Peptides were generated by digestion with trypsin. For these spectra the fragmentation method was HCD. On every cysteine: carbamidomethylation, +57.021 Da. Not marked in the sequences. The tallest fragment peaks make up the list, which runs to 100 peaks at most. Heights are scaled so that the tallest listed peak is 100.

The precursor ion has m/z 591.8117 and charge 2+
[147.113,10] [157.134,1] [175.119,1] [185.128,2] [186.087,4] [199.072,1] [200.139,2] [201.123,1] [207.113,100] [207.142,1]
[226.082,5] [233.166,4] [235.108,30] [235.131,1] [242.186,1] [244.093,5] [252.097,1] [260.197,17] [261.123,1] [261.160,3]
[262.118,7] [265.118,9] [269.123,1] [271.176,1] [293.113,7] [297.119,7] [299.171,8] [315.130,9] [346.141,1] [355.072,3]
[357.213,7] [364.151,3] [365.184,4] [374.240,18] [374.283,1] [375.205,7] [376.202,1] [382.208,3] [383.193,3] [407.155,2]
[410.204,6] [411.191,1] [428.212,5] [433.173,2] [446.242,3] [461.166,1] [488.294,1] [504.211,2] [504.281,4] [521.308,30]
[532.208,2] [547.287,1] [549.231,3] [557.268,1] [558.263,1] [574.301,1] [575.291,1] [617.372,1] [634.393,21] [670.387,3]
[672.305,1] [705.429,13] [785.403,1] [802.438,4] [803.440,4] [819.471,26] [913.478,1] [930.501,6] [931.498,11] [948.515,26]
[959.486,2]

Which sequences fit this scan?
AYENALFNLK
Chance of being right: 99%

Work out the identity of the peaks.
147.113 → y1
260.197 → y2
374.240 → y3
521.308 → y4
634.393 → y5
705.429 → y6
819.471 → y7
948.515 → y8
235.108 → b2
364.151 → b3
549.231 → b5
242.186 → y2-H2O
357.213 → y3-NH3
504.281 → y4-NH3
930.501 → y8-H2O
547.287 → y9-H2O++
346.141 → b3-H2O
461.166 → b4-NH3
532.208 → b5-NH3
207.113 → a2
157.134 → AL-CO internal
185.128 → AL internal
186.087 → NA internal
226.082 → EN-H2O internal
233.166 → LF-CO internal
244.093 → EN internal
261.160 → LF internal
262.118 → FN internal
265.118 → YE-CO internal
293.113 → YE internal
297.119 → ENA-H2O internal
299.171 → NAL internal
315.130 → ENA internal
375.205 → LFN internal
407.155 → YEN internal
428.212 → ENAL internal
446.242 → NALF internal

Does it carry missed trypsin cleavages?
Count: 0.

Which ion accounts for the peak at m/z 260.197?
For m/z 260.197, the assignment is y2: the last 2 residues (LK), charge 1+.